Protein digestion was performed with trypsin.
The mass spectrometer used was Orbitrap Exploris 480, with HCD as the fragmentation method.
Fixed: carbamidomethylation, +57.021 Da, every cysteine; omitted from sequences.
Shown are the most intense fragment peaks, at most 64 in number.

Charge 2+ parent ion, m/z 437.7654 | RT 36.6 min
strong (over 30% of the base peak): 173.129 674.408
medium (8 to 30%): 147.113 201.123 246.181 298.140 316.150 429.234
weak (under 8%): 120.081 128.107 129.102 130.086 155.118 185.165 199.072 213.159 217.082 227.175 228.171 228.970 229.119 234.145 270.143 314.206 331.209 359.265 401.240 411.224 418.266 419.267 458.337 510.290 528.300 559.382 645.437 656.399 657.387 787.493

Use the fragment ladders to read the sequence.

The neutral mass is 873.516 Da for the 2+ precursor at m/z 437.7654.

y ions, from the C-terminus, starting at water plus a proton (19.018):
y1 147.113: +128.095 = K
y2 246.181: +99.068 = V
y3 359.265: +113.084 = L/I
y4 458.337: +99.072 = V
y5 559.382: +101.045 = T
y6 674.408: +115.026 = D
y7 787.493: +113.085 = L/I
Difference between MH+ and the last y ion: 87.03 = S

Reading the b ions from the N-terminus, with a proton (1.007) as the start:
b2 201.123: +200.116 = tentatively L/I + S, or T + V, order unknown
b3 316.150: +115.027 = D

The matching sequence is SLDTVLVK, which has a calculated mass of 873.517 Da. The masses do not tell L from I, so that choice is not read from the ladders.

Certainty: very high, 99%
Marked peaks: 147.11: y1+, 246.18: y2+, 359.27: y3+, 458.34: y4+, 559.38: y5+, 674.41: y6+, 787.49: y7+, 201.12: b2+, 316.15: b3+, 129.10: y1-H2O+, 130.09: y1-NH3+, 228.17: y2-H2O+, 656.40: y6-H2O+, 657.39: y6-NH3+, 298.14: b3-H2O+, 173.13: a2+, 185.17: internal VL-CO, 199.07: internal DT-H2O, 213.16: internal VL, 217.08: internal DT, 229.12: internal LD, 314.21: internal TVL, 429.23: internal LDTV